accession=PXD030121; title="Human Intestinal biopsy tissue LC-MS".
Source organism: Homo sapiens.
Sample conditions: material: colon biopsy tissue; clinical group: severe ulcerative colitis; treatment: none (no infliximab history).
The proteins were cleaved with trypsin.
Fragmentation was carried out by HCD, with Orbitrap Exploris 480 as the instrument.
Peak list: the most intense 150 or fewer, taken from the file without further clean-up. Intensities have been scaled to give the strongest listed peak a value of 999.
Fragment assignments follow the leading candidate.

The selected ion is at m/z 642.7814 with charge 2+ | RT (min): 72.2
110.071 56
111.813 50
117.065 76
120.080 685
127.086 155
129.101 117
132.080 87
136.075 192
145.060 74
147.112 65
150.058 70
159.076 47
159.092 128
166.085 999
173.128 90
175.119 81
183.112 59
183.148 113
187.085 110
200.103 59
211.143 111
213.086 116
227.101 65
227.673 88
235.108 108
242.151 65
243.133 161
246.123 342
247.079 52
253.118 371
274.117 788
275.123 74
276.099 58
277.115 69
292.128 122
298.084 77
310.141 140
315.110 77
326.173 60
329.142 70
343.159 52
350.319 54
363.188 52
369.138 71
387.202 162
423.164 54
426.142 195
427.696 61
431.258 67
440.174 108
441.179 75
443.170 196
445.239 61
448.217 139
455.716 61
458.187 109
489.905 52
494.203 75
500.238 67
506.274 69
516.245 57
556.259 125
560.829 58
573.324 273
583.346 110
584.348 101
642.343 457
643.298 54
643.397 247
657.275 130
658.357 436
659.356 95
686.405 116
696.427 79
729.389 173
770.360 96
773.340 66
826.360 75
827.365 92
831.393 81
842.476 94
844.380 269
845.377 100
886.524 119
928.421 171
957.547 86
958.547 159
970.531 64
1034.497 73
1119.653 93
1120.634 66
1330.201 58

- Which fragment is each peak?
  117.065 internal-GS-CO, 120.080 immonium F, 145.060 internal-GS, 159.092 immonium W, 166.085 y1, 200.103 internal-QA, 235.108 y2-H2O, 243.133 internal-IE, 246.123 a2, 253.118 y2, 274.117 b2, 275.123 b2 isotope, 276.099 internal-MGS, 292.128 y3-H2O, 310.141 y3, 329.142 internal-EQA, 387.202 b3, 423.164 y4-H2O, 458.187 internal-EEQA, 494.203 y5-H2O, 516.245 b4, 773.340 b6, 826.360 b7-H2O, 827.365 b7-NH3, 844.380 b7, 845.377 b7 isotope

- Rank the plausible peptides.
  SWIEEQAMGSF
Estimated probability: 99%

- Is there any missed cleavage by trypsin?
  None present.

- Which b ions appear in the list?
  b2, b3, b4, b6 and b7.